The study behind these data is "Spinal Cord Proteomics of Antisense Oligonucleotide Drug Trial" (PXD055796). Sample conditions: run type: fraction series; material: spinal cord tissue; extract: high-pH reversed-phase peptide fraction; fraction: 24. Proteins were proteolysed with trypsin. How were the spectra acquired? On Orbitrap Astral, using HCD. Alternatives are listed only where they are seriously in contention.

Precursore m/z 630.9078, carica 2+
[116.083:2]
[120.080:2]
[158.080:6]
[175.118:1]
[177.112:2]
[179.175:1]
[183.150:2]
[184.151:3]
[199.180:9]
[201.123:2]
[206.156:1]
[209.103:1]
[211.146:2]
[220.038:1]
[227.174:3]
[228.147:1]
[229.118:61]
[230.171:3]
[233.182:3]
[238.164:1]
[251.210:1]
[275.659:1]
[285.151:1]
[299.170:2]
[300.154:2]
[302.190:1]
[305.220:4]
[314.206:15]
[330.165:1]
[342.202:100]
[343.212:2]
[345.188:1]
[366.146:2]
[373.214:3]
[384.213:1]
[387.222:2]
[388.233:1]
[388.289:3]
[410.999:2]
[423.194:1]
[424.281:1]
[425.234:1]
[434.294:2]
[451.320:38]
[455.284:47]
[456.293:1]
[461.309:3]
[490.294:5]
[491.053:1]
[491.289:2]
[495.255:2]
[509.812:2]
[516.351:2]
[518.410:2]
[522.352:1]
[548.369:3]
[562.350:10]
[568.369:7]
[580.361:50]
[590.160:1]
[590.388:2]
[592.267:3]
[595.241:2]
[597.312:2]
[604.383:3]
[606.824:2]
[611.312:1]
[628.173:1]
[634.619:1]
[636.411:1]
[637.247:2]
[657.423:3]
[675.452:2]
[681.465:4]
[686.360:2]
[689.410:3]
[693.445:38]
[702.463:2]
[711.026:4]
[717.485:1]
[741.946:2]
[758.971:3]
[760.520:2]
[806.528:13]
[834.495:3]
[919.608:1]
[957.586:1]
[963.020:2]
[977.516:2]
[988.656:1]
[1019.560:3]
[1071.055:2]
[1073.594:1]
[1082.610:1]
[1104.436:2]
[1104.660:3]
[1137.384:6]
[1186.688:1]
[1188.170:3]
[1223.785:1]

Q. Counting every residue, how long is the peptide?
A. Its length is 8 residues.

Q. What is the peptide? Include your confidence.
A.
- VIEILIEK[TMTpro] | fairly confident, 85%
- VEIILIEK[TMTpro] | doubtful, 10%
The order of two neighbouring residues is in doubt.

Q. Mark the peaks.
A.
internal-IL-28 199.180
internal-IL 227.174
a3 314.206
b3 342.202
y1-17 434.294
y1 451.320
b4 455.284
y2-18 562.350
b5 568.369
y2 580.361
y3 693.445
y4 806.528
y5 919.608

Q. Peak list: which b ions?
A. b3, b4 and b5.